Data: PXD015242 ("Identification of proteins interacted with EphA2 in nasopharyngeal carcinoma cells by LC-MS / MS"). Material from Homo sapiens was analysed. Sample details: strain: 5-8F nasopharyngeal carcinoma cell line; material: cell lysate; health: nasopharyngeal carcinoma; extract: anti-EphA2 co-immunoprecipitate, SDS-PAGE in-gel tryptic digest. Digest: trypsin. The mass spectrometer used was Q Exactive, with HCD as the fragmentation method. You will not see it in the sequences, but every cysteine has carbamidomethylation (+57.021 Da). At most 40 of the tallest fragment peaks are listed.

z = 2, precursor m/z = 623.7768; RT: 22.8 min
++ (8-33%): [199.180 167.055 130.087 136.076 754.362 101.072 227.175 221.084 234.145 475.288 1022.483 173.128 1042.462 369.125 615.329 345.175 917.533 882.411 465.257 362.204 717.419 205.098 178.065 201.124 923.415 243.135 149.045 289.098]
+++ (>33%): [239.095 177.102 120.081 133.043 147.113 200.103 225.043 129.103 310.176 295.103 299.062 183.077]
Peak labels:
| m/z | ion |
|---|---|
| 147.113 | y1 |
| 310.176 | y2 |
| 754.362 | y6 |
| 882.411 | y7 |
| 1042.462 | y8 |
| 205.098 | b2 |
| 129.103 | y1-H2O |
| 130.087 | y1-NH3 |
| 177.102 | a2 |
| 101.072 | imm Q |
| 120.081 | imm F |
| 133.043 | imm C(cam) |
| 136.076 | imm Y |
Suggested sequence: GFCQDESIYK - very high
Formula: C54H79N13O19S; Error: +4.4 ppm; Explained intensity: 45%; Cleavages seen: 5 of 9; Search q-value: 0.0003; Protein match: DNA topoisomerase 2-binding protein 1 (TOPBP1, Q92547); Precursor neutral mass: 1245.539 Da
Further peaks fit a co-eluting peptide: AQQSLELIQSK, 2+, precursor 622.85. Ions: b2 200.103, y2 234.145, y3 362.204, y4 475.288, y6 717.419, y8 917.533